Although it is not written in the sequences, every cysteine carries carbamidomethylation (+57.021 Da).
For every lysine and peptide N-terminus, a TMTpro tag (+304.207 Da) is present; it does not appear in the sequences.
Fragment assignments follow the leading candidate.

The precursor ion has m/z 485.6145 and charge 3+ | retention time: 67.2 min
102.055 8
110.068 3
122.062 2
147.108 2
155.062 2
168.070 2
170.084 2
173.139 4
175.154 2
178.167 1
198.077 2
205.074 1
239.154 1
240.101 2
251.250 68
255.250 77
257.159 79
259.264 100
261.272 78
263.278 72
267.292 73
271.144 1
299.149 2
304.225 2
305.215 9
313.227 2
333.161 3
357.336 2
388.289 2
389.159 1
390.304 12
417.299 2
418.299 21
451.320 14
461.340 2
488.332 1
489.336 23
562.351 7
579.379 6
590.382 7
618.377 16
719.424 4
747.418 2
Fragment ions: 451.320 -> y1 +K | 579.379 -> y2 +Q | 418.299 -> b1 +L | 489.336 -> b2 +A | 618.377 -> b3 +E | 747.418 -> b4 +E | 562.351 -> y2-NH3 | 390.304 -> a1 | 461.340 -> a2 | 590.382 -> a3 | 719.424 -> a4 | 102.055 -> Imm-E | 305.215 -> tag ion
Proposed peptides: {"LAEEEQK": "99%"}
Chemical formula: C51[13C]14H109N11[15N]4O21
Theoretical neutral mass: 1453.8274 Da
Precursor error: -3.9 ppm
Explained intensity: 18%

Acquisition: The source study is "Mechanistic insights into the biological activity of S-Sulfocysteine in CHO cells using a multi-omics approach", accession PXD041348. Sample species: Cricetulus griseus. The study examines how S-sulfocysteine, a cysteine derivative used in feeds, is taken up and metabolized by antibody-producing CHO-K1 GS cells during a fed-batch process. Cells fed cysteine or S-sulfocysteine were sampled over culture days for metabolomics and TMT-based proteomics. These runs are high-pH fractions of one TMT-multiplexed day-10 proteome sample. The sample: run type: fraction series; strain: CHO-K1 GS; material: cells; extract: tryptic peptides, high pH reversed-phase fraction; fraction: fraction 1. The sample was digested using trypsin. Analysis was carried out on timsTOF Pro.